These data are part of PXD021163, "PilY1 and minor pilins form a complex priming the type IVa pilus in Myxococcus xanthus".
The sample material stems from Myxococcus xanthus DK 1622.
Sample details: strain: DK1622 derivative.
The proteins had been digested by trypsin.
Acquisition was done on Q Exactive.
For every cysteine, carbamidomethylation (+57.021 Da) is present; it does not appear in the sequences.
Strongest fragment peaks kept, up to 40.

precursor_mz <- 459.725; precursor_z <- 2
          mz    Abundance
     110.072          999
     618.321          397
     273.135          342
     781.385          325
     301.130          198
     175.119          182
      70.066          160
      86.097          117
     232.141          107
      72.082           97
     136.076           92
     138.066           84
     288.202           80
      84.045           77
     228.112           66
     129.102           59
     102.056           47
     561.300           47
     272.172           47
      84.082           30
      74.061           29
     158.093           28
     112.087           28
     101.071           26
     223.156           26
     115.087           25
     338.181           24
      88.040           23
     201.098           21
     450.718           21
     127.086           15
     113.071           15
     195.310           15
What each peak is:
84.045: imm E-H2O
86.097: imm L/I
102.056: imm E
110.072: imm H
112.087: imm R-NH3
136.076: imm Y
158.093: y1-NH3
175.119: y1
232.141: y2
273.135: a2
301.130: b2
450.718: precursor-H2O++
561.300: y5
618.321: y6
781.385: y7
Shortlist: {"HYGSLEGR": 0.99}
Modified residues: none
Molecular formula: C39H59N13O13
Bonds covered: 5 of 7
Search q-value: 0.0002
From protein: UDP-glucose 6-dehydrogenase (MXAN_1048, Q1DDG4)
Residues: 304-311
Residues whose order the peaks leave open: S4-E6